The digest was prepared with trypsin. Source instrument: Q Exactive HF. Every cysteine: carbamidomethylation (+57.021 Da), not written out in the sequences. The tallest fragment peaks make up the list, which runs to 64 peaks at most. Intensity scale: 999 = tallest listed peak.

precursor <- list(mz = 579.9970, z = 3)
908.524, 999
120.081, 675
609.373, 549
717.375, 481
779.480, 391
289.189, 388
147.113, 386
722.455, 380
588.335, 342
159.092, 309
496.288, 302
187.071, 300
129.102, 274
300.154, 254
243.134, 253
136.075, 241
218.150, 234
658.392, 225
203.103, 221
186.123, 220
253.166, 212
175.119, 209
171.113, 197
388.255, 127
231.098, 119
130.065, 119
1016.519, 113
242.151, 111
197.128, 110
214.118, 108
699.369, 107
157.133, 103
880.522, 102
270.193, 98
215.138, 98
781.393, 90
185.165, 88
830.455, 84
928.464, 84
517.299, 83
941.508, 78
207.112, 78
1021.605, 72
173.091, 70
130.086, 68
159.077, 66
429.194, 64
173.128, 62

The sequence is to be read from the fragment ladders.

With a charge of 3+, the precursor at m/z 579.9970 amounts to 1736.969 Da as a neutral molecule.

From a start of water plus a proton (19.018), the y ions read from the C-terminal end:
y1 147.113: +128.095 = K
y2 218.150: +71.037 = A
y3 289.189: +71.039 = A
y4 388.255: +99.066 = V
y5 517.299: +129.044 = E
y6 588.335: +71.036 = A
y7 717.375: +129.040 = tentatively E
y8 830.455: +113.080 = L/I
y? 1016.519: +186.064 = a gap, perhaps W, or A + D, or E + G
The last y ion falls 721.46 short of MH+, which corresponds to residues not identified by this step

Take a proton (1.007) as the start and read the b series from the N-terminus:
b2 270.193: +269.186 = a gap, perhaps L/I + R
b4 496.288: +226.095 = a gap, perhaps E + P
b5 609.373: +113.085 = L/I
b6 722.455: +113.082 = L/I
b7 779.480: +57.025 = G
b8 908.524: +129.044 = E
b9 1021.605: +113.081 = L/I

These steps get as far as (269.186 Da)(226.095 Da)LLGEL(129.040 Da)AEVAAK, leaving the gaps open. L is written for L/I.

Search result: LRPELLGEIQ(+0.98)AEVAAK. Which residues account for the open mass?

LR weighs 269.185, for the gap of 269.186.
PE weighs 226.095, for the gap of 226.095.
Q(+0.98) weighs 129.043, for the gap of 129.040.
Whole peptide: calculated 1736.967 Da, measured 1736.969.

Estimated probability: 99%
Ion assignments: y1 +K 147.113 | y2 +A 218.150 | y3 +A 289.189 | y4 +V 388.255 | y5 +E 517.299 | y6 +A 588.335 | y7 +Q(+0.98) 717.375 | y8 +I 830.455 | y10 +GE 1016.519 | b2 +LR 270.193 | b4 +PE 496.288 | b5 +L 609.373 | b6 +L 722.455 | b7 +G 779.480 | b8 +E 908.524 | b9 +I 1021.605 | y1-H2O 129.102 | y1-NH3 130.086 | y7-H2O 699.369 | b2-NH3 253.166 | b3-H2O^2 175.119 | a8 880.522 | internal GE-CO 159.077 | internal LG 171.113 | internal GE 187.071 | internal EL-CO 215.138 | internal VAA 242.151 | internal EL 243.134 | internal LGE 300.154